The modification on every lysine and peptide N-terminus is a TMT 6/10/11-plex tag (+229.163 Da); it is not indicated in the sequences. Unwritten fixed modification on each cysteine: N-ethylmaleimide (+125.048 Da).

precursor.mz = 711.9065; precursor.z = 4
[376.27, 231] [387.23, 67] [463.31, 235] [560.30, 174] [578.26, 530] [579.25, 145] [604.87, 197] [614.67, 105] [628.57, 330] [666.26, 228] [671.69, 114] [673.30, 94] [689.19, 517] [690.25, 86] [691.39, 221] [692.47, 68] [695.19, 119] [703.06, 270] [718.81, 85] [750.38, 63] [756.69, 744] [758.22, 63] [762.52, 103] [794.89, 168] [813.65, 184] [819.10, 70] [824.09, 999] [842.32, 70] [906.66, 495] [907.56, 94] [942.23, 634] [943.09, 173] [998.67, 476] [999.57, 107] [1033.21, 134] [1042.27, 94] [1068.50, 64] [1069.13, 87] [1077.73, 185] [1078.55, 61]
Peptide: IMVANIEEVLQRGEALSALDSK - 99%
Modifications: only the fixed ones | Elemental formula: C118[13C]8H216N30[15N]2O39S | Theoretical neutral mass: 2843.5832 Da | Error: +4.8 ppm | Bond coverage: 10 of 21 | Protein match: Vesicle-trafficking protein SEC22b (Sec22b, O08547) | Position in protein: 148-169 | Taxon: Mus musculus | Residues whose order the peaks leave open: I1-R12
Fragment ions: 376.27: y1, 463.31: y2, 578.26: y3, 691.39: y4, 762.52: y5, 813.65: b12^2, 842.32: b13^2, 906.66: b14^2, 942.23: b15^2, 998.67: b16^2, 1042.27: b17^2, 1077.73: b18^2, 560.30: y3-H2O, 673.30: y4-H2O, 1033.21: b17-H2O^2, 1068.50: b18-H2O^2, 579.25: y3 isotope, 692.47: y4 isotope

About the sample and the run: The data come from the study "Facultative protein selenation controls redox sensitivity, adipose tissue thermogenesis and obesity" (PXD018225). Organism: Mus musculus. Digestion was done with trypsin. Tandem mass spectra were obtained on LTQ Orbitrap Velos by means of CID fragmentation. Fragments were measured at unit resolution, so match them within 0.5 m/z.